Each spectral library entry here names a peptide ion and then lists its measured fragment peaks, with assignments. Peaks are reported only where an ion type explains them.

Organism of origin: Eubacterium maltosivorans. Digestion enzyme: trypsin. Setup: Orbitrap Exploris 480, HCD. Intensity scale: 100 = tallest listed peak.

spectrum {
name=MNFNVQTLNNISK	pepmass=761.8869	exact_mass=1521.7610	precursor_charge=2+
peak	m/e	RelativeIntensity	assignment
1	104.05	41	M immonium
2	120.08	29	F immonium
3	129.10	25	y(1)-H2O
4	229.07	21	b(2)-NH3
5	234.15	30	y(2)
6	246.09	100	b(2)
7	262.12	37	int(NF)
8	361.18	11	int(FNV)
9	393.16	26	b(3)
10	490.17	17	b(4)-NH3
11	507.20	19	b(4)
12	558.29	19	y(5)-NH3
13	575.31	34	y(5)
14	589.24	14	b(5)-NH3
15	606.27	19	b(5)
16	688.40	19	y(6)
17	789.44	65	y(7)
18	899.50	24	y(8)-H2O
19	900.48	41	y(8)-NH3
20	917.51	86	y(8)
21	1016.57	48	y(9)
22	1130.61	59	y(10)
23	1277.68	27	y(11)
}
Conf.: confident